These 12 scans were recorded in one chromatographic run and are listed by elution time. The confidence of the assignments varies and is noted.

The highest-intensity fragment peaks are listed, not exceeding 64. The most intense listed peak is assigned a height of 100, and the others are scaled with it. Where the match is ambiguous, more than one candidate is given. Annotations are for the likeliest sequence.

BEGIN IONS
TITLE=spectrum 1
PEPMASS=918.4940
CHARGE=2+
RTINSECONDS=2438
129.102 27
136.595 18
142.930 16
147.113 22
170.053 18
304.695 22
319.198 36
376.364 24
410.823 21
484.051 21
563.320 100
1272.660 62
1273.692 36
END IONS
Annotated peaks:
129.102,y1-H2O
147.113,y1
319.198,y3
563.320,y5
1272.660,b13
Candidate peptides:
1) RKQQTSTTAAAGAPFTAK as its M+1 isotope (confidence 0.60)

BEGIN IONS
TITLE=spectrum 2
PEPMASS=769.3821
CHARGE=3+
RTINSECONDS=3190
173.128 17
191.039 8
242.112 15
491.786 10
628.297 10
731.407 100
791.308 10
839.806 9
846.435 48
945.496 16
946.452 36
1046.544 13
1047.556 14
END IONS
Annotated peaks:
242.112,int PGS
731.407,y7
846.435,y8
945.496,y9
946.452,b9
1046.544,y10
1047.556,y10 isotope
Candidate peptides:
1) MGAKREASDPGSATVDPSTATVR as its M+2 isotope (confidence 0.60)

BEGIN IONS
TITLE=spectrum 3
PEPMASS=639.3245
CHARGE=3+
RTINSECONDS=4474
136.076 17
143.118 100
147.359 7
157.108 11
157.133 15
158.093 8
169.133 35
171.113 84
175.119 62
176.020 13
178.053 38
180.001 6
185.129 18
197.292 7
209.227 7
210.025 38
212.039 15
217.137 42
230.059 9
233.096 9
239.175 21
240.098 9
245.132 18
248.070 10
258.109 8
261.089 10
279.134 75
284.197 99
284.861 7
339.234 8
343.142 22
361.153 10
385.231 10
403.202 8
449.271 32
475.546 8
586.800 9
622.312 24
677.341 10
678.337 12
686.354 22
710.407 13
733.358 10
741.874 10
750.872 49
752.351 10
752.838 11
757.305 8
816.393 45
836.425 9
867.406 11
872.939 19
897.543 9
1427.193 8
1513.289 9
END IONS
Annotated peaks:
143.118,a2
171.113,b2
217.137,int LM-CO
233.096,int ME-CO
240.098,int EQ-H2O
245.132,int LM
258.109,int EQ
261.089,int ME
284.197,b3
449.271,y8^2+
586.800,y10^2+
622.312,y11^2+
677.341,y12-H2O^2+
686.354,y12^2+
710.407,y6-NH3
741.874,y13-H2O^2+
750.872,y13^2+
816.393,y14^2+
872.939,y15^2+
897.543,y8
Candidate peptides:
1) GLLMEQAC(+57.02)DGIPRGNRK as its M+1 isotope (confidence 0.90)
Modified residues: carbamidomethylation on C8
Matched intensity: 52%
Backbone bonds with an ion: 7 of 16
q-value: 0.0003

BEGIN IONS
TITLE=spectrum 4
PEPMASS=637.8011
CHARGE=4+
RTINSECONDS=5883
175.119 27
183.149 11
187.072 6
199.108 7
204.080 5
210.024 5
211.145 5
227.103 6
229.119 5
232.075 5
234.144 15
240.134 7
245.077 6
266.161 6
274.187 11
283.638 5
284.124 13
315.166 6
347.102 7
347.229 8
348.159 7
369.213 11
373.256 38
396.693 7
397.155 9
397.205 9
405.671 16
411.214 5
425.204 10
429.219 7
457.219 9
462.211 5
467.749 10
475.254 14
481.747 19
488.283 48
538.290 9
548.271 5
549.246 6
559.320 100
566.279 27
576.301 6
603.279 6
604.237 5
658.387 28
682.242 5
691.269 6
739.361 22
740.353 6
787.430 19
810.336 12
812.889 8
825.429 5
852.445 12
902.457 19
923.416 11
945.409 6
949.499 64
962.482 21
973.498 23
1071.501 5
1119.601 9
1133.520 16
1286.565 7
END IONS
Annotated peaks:
175.119,y1
187.072,int AD
204.080,int C(+57.02)A-CO
229.119,int DL
232.075,int C(+57.02)A
245.077,int ED
274.187,y2
283.638,b5^2+
315.166,b3
347.102,int C(+57.02)AD
348.159,b6^2+
373.256,y3
397.155,b7-NH3^2+
405.671,b7^2+
462.211,b8^2+
488.283,y4
549.246,b14^3+
559.320,y5
658.387,y6
787.430,y7
810.336,b7
812.889,y14^2+
902.457,y8
923.416,b8
945.409,b16^2+
973.498,y9
1133.520,y10
1286.565,b11
Candidate peptides:
1) KADNHEDLFSEKC(+57.02)ADEVADVVR as its M+1 isotope (confidence 0.99)
Modified residues: carbamidomethylation on C13
Matched intensity: 54%
Backbone bonds with an ion: 16 of 21
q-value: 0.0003

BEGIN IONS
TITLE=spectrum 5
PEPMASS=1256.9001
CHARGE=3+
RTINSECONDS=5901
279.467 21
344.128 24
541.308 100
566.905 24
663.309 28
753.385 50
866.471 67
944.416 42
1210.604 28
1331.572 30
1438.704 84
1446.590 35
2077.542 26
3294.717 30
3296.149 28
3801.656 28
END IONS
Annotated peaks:
344.128,int PMD
541.308,b5
663.309,y5
753.385,b7
866.471,b8
944.416,y8
1331.572,y13
1438.704,b14
1446.590,y14
Candidate peptides:
1) DRGVLPDLPMDASAPAENATAASADGGGTDGSHHYESK as its M+1 isotope (confidence 0.60)

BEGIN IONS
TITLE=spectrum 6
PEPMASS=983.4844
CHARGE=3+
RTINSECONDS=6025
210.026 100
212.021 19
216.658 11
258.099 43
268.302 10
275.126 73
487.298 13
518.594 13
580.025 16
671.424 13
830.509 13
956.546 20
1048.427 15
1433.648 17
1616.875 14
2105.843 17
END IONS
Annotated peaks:
275.126,b2
487.298,y4
671.424,y6
1616.875,y16
Candidate peptides:
1) HHTSSGTGLSNDHGSSDNALSLTALQLAR as its M+1 isotope (confidence 0.60)

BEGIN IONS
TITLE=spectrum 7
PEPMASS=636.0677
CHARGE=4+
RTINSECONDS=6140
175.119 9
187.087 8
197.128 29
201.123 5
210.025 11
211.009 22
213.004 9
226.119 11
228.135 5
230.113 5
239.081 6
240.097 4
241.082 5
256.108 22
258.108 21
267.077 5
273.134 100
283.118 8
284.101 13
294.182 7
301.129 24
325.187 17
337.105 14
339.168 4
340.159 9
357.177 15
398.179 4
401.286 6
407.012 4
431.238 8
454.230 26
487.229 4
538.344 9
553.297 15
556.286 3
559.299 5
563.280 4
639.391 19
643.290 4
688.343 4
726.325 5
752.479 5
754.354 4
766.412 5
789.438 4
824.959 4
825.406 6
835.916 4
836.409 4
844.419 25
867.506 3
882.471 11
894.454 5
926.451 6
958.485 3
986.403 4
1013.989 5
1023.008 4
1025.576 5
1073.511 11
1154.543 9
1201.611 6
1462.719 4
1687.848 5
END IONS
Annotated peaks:
273.134,a2
283.118,b2-H2O
284.101,b2-NH3
294.182,y2
301.129,b2
325.187,int PVQ
339.168,int VQE-H2O
340.159,int PQN
357.177,int VQE
398.179,b3
431.238,y3
454.230,int PVQE
487.229,int PQNF
553.297,int PVQEV
559.299,y4
563.280,y13^3+
688.343,y5
754.354,b6
825.406,y6
835.916,y13-NH3^2+
836.409,b7-NH3
844.419,y13^2+
926.451,y7
958.485,y15^2+
1013.989,y16-NH3^2+
1073.511,y8
1201.611,y9
1462.719,y11
1687.848,y13
Candidate peptides:
1) NWPVQEVPQNFKFTHEQHFK as its M+1 isotope (confidence 0.99)
Modified residues: none
Matched intensity: 54%
Backbone bonds with an ion: 14 of 19
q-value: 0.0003

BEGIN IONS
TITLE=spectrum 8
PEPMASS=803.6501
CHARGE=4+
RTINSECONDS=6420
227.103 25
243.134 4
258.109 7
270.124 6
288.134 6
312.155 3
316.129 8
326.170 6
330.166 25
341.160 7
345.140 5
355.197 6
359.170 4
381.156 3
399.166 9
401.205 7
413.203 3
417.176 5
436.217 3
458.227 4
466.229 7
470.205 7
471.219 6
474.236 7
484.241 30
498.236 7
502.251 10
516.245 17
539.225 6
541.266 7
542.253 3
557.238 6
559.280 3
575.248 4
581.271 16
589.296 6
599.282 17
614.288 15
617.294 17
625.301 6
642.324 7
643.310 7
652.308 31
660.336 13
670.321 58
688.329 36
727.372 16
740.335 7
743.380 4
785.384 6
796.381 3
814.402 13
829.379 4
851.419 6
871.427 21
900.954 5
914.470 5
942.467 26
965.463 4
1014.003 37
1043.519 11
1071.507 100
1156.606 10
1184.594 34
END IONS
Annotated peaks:
258.109,int GAE
312.155,int ELS-H2O
326.170,int PEV
330.166,int ELS
345.140,int SGAE
401.205,int AELS
436.217,b9^2+
614.288,b6
727.372,b7
743.380,y12^2+
814.402,b8
851.419,y14^2+
871.427,b9
900.954,y15^2+
914.470,a10
942.467,b10
965.463,y16^2+
1014.003,y17^2+
1043.519,a11
1071.507,b11
1184.594,b12
Candidate peptides:
1) AARDAELSGAELPEVTDEEANRYHNLALR as its M+1 isotope (confidence 0.90)
Modified residues: none
Matched intensity: 44%
Backbone bonds with an ion: 11 of 28
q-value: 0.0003

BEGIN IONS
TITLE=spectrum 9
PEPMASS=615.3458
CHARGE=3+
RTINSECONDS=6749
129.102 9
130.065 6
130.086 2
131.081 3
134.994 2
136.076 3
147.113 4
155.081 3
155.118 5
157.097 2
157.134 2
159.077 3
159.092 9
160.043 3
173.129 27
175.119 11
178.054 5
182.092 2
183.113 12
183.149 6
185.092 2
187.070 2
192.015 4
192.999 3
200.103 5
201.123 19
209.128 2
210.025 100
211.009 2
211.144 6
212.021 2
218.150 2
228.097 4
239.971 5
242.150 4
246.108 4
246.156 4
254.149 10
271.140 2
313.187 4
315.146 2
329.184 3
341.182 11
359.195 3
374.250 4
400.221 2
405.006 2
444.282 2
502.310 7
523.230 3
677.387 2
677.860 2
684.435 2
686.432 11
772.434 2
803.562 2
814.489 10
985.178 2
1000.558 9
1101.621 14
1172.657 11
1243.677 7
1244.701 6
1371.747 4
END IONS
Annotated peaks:
131.081,int SA-CO
159.077,int SA
159.092,immonium W
173.129,a2
175.119,y1
183.113,b2-H2O
200.103,int QA
201.123,b2
228.097,int SAS-H2O
242.150,int IQ
246.108,int SAS
246.156,y2
254.149,b3-H2O
271.140,int QAA
313.187,int IQA
315.146,int WQ
329.184,int SIQ
341.182,b4-H2O
359.195,b4
374.250,y3
400.221,int ASIQ
502.310,y4
677.860,y12-NH3^2+
686.432,y6
814.489,y7
1000.558,y8
1101.621,y9
1172.657,y10
1243.677,y11
1371.747,y12
Candidate peptides:
1) LSASIQAATWQAIQKAR as its M+1 isotope (confidence 0.99)
Modified residues: none
Matched intensity: 52%
Backbone bonds with an ion: 13 of 16
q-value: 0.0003

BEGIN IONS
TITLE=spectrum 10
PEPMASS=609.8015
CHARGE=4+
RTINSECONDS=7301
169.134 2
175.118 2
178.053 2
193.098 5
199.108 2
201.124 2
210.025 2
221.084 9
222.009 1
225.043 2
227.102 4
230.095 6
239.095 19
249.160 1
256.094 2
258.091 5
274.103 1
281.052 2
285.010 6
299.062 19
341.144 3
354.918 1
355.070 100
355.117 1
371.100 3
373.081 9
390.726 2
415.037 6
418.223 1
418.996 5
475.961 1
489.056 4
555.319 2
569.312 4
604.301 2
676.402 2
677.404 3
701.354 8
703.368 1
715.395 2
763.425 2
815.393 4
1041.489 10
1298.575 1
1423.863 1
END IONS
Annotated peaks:
175.118,y1
390.726,b7^2+
418.223,y3
569.312,b10^2+
604.301,y4
701.354,y5
763.425,b7-NH3
815.393,y6
1041.489,y8
1298.575,y10
Candidate peptides:
1) RRGEPLAPPYPC(+57.02)PENPWGWR as its M+1 isotope (confidence 0.90)
Modified residues: carbamidomethylation on C12
Matched intensity: 13%
Backbone bonds with an ion: 8 of 19
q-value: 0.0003

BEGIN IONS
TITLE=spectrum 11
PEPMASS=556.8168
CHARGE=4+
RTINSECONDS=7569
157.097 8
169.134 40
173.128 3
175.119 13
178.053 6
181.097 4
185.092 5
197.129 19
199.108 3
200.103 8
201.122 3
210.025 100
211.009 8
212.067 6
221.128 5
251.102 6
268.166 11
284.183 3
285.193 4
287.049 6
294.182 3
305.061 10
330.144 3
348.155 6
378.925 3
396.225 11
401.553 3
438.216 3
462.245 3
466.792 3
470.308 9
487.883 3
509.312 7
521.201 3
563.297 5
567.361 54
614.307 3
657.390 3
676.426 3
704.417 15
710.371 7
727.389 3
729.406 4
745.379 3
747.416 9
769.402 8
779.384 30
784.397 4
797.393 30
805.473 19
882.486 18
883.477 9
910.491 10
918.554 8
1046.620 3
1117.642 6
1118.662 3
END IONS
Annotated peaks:
175.119,y1
268.166,int PVA
284.183,y5^2+
294.182,int PPV
396.225,int PVAQ
462.245,b4
470.308,y4
509.312,int PVAQL
563.297,b5
567.361,y5
657.390,y12^2+
704.417,y6
710.371,b6
769.402,a7
779.384,b7-H2O
797.393,b7
805.473,y7
882.486,a8
910.491,b8
918.554,y8
1046.620,y9
1117.642,y10
Candidate peptides:
1) GRTFTFSIPVAQLTHPPVVR as its M+1 isotope (confidence 0.99)
Modified residues: none
Matched intensity: 47%
Backbone bonds with an ion: 13 of 19
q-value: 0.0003

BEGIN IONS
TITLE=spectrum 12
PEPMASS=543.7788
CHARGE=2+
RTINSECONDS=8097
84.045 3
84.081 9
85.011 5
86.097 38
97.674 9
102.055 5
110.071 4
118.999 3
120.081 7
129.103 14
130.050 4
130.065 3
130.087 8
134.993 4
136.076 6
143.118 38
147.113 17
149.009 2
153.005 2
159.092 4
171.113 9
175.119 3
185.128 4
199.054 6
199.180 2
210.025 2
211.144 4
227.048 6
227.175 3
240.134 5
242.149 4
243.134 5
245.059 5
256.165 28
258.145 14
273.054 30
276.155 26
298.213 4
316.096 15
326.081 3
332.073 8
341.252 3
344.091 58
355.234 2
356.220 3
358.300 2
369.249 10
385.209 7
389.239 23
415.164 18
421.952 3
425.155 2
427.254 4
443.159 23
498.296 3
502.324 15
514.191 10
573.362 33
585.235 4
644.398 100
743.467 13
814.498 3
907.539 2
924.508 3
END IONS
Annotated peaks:
84.045,immonium E-H2O
84.081,immonium K-NH3
86.097,immonium L/I
102.055,immonium E
129.103,y1-H2O
130.087,y1-NH3
143.118,int AV-CO
147.113,y1
171.113,int AV
185.128,int AL
199.180,int LL-CO
227.175,int LL
242.149,int AVA
243.134,int LE
245.059,a2
256.165,int AAL
258.145,y2-H2O
273.054,b2
276.155,y2
298.213,int ALL
316.096,a3
326.081,b3-H2O
344.091,b3
355.234,int VAAL
356.220,int LLE
369.249,int AALL
389.239,y3
415.164,a4
427.254,int ALLE
443.159,b4
502.324,y4
514.191,b5
573.362,y5
585.235,b6
644.398,y6
743.467,y7
814.498,y8
Candidate peptides:
1) C(+39.99)EAVAALLEK (confidence 0.75)

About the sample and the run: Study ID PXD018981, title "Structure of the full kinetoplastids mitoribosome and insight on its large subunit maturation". The study covers Leishmania tarentolae and Trypanosoma cruzi cruzi. The digest was prepared with trypsin. Spectra were acquired by HCD fragmentation; the instrument was Q Exactive.